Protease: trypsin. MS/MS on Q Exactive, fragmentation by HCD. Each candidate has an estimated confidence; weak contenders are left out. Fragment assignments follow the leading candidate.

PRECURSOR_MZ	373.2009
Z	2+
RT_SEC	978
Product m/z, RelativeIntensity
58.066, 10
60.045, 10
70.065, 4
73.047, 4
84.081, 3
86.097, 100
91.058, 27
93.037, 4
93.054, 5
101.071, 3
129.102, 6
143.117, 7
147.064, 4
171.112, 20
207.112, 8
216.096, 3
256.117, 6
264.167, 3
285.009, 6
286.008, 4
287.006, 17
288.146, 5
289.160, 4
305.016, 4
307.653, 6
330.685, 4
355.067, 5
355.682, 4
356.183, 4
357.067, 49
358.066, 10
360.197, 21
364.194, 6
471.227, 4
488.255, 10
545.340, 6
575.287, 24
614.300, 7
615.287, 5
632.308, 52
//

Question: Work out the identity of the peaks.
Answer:
y2 +NR: 289.16
y3 +A: 360.20
y4 +Q: 488.26
y5 +S: 575.29
y5^2: 288.15
y6 +G: 632.31
b2 +LG: 171.11
y4-NH3: 471.23
y6-H2O: 614.30
y6-NH3: 615.29
y6-H2O^2: 307.65
a2: 143.12
prec-H2O^2: 364.19
int(SQ): 216.10
Imm-S: 60.05
Imm-L/I: 86.10
Imm-Q: 101.07

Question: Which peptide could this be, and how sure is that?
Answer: LGSQANR (prob. 99%)

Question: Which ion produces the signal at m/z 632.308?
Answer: m/z 632.308 = y6; the last 6 residues (GSQANR), charge 1+.

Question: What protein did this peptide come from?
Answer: Glucose-6-phosphate 1-dehydrogenase (G6PD, P11413), residues 130 to 136.

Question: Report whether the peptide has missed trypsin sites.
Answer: Missed cleavages: none.